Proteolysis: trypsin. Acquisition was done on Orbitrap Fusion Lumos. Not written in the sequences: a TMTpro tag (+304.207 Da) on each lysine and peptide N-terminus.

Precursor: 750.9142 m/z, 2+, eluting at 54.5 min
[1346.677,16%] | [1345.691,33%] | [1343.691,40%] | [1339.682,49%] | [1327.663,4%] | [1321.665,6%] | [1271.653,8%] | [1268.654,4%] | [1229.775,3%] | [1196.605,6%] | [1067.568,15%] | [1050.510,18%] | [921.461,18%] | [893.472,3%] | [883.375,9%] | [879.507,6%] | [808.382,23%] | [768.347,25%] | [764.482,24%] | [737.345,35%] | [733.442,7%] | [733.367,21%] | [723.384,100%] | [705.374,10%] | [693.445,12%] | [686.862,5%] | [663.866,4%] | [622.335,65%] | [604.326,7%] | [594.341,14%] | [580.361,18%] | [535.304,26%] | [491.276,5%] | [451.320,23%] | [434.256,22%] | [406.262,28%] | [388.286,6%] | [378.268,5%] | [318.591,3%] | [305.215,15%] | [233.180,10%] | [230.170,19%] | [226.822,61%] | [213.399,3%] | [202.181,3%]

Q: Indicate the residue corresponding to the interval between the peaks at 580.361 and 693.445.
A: The peaks are 113.084 apart, matching leucine or isoleucine (L/I) with residue mass 113.084.

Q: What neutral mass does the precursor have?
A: In daltons, 1499.814, from (m/z − 1.00728) × 2.

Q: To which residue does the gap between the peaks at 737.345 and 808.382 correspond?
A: That is a gap of 71.037, so it matches alanine (A) (residue mass 71.037).

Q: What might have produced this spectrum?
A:
#1 EGMN[Deamidated]AIEK | 99%

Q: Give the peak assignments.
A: 451.320 = y1; 580.361 = y2; 693.445 = y3; 764.482 = y4; 879.507 = y5; 1067.568 = y7; 434.256 = b1; 491.276 = b2; 737.345 = b4; 808.382 = b5; 921.461 = b6; 1050.510 = b7; 406.262 = a1; 893.472 = a6; 305.215 = cleaved tag

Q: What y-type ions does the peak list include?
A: y1, y2, y3, y4, y5 and y7.

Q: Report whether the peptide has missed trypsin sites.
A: No site was missed.

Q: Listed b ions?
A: b1, b2, b4, b5, b6 and b7.